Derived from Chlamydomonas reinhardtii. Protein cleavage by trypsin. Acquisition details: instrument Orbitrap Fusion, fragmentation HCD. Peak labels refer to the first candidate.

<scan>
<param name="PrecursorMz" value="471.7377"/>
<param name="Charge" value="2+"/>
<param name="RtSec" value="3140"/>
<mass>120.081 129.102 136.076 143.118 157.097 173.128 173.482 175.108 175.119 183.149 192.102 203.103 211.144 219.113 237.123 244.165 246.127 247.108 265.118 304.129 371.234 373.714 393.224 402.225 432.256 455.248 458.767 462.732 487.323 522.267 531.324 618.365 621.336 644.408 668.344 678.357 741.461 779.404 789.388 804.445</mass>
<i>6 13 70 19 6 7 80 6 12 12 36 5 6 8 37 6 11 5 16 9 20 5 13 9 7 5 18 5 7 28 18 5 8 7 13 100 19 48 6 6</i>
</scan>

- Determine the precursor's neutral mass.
  Take the m/z, subtract 1.00728, multiply what remains by 2, and you get 941.461 Da.

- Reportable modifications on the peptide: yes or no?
  Modifications to report: none.

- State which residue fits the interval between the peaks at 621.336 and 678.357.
  The peaks are 57.021 apart, matching glycine (G) with residue mass 57.021.

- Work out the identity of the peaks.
  175.119 → y1 +R
393.224 → y3 +FA
522.267 → y4 +E
621.336 → y5 +V
678.357 → y6 +G
779.404 → y7 +T
265.118 → b2 +YT
247.108 → b2-H2O
304.129 → b3-H2O
237.123 → a2
462.732 → prec-H2O²⁺
129.102 → internal GV-CO
157.097 → internal GV
219.113 → internal FA
120.081 → imm. F
136.076 → imm. Y

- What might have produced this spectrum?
  - YTGVEFAR: near certain, 99%
Likely interfering peptide: TTPLVISGR (2+), giving b2 203.103, y4 432.256, y5 531.324, y6 644.408, y7 741.461